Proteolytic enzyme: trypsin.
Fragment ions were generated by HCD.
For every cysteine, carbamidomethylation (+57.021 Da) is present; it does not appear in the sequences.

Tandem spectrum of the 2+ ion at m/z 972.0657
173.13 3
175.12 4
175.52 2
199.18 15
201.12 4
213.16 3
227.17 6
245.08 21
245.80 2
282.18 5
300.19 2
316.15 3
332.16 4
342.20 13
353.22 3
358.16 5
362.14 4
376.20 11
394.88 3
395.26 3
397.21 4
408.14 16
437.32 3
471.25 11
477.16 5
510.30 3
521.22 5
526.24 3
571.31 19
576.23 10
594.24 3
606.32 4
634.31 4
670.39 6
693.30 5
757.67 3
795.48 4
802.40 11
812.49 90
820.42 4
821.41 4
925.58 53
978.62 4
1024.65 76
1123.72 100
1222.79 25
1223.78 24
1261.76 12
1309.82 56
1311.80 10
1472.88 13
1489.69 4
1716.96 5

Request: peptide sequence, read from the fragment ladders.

Neutral precursor mass: 1942.117 Da, from m/z 972.0657 at charge 2+.

y ions, from the C-terminus, starting at water plus a proton (19.018):
y1 175.12: +156.10 = R
y? 376.20: +201.08 = a mass that would fit N + S
y? 812.49: +436.29 = a gap of unknown composition
y? 925.58: +113.09 = L/I
y? 1024.65: +99.07 = V
y? 1123.72: +99.07 = V
y? 1222.79: +99.07 = V
y? 1309.82: +87.03 = S
y? 1472.88: +163.06 = Y
y? 1716.96: +244.08 = a mass that would fit D + E, or M(+15.99) + P
Intact peptide (MH+) less the final y ion: 226.16 = tentatively L/I + L/I

Take a proton (1.007) as the start and read the b series from the N-terminus:
b2 227.17: +226.16 = tentatively L/I + L/I
b3 342.20: +115.03 = D
b4 471.25: +129.05 = E
b5 634.31: +163.06 = Y
b7 820.42: +186.11 = a mass that would fit S + V

From these steps alone: {226.16}DEYSVVVL{436.29}{201.08}R. L = Leu or Ile.

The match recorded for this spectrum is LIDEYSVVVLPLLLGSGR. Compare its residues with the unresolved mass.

- LI: calculated 226.168, observed 226.16
- PLLL: calculated 436.305, observed 436.29
- GSG: calculated 201.075, observed 201.08
Its calculated mass is 1942.114 Da, and the precursor gives 1942.117.

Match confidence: very high, 99%
Ions assigned: y1 = 175.12; a2 = 199.18; internal VL = 213.16; b2 = 227.17; internal DE = 245.08; b3 = 342.20; internal IDE = 358.16; y4 = 376.20; internal DEY = 408.14; b4 = 471.25; internal IDEY = 521.22; a5 = 606.32; b5 = 634.31; y8-NH3 = 795.48; b7-H2O = 802.40; y8 = 812.49; b7 = 820.42; y9 = 925.58; y10 = 1024.65; y11 = 1123.72; y12 = 1222.79; y13 = 1309.82; y14 = 1472.88; y16 = 1716.96